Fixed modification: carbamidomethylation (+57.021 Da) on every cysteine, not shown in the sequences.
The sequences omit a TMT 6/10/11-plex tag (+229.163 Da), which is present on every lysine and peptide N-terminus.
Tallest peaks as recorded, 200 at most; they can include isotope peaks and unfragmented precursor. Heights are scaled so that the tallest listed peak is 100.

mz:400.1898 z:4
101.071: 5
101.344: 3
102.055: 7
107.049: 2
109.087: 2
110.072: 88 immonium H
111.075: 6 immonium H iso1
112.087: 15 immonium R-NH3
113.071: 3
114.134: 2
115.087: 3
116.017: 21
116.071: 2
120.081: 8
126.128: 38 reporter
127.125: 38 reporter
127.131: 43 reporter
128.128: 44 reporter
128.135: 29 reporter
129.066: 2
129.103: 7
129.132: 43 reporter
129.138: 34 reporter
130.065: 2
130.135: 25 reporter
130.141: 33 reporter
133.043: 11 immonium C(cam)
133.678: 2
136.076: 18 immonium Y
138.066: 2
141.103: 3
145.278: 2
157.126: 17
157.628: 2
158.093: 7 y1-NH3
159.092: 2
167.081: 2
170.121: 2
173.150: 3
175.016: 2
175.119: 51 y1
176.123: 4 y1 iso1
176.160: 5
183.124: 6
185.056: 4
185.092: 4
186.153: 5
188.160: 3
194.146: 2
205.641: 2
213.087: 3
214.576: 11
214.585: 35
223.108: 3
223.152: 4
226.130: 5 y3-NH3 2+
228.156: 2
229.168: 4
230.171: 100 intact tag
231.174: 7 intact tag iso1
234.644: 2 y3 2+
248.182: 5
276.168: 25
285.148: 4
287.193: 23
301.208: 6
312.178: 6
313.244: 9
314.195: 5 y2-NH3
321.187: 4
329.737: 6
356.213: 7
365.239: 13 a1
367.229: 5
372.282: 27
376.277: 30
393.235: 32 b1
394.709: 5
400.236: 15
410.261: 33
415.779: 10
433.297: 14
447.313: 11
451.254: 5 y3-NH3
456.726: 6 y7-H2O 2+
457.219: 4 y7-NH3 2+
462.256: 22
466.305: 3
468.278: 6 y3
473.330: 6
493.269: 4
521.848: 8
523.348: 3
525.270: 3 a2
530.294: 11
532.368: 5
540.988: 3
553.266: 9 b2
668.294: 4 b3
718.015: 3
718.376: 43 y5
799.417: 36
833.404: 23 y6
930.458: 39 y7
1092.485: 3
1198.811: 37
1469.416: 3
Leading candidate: YCDPDSYHRR
ID confidence: 0.99
Could also be: none in contention
Mods: only the fixed ones | Molecular formula: C65[13C]4H101N20[15N]O21S | Monoisotopic mass: 1596.7306 Da | Error: -0.3 ppm | Intensity explained: 58% | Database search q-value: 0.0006 | Protein: Splicing factor U2AF 65 kDa subunit (U2AF2, P26368) | Protein's organism: Homo sapiens

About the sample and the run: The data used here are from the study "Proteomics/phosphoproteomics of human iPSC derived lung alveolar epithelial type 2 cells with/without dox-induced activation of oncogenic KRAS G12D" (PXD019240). Sampled organism(s): Homo sapiens. The sample: strain: iPSC line with NKX2-1 GFP and SFTPC tdTomato reporters; material: iPSC-derived alveolar epithelial type 2 cells; genotype: doxycycline-inducible KRAS G12D in AAVS1; extract: whole proteome; tmt mix: doxycycline vs vehicle. The enzyme used for digestion was trypsin. The mass spectrometer used for acquisition was Q Exactive HF-X. Processing: isotope clusters collapsed and converted to charge 1; other peaks left as measured.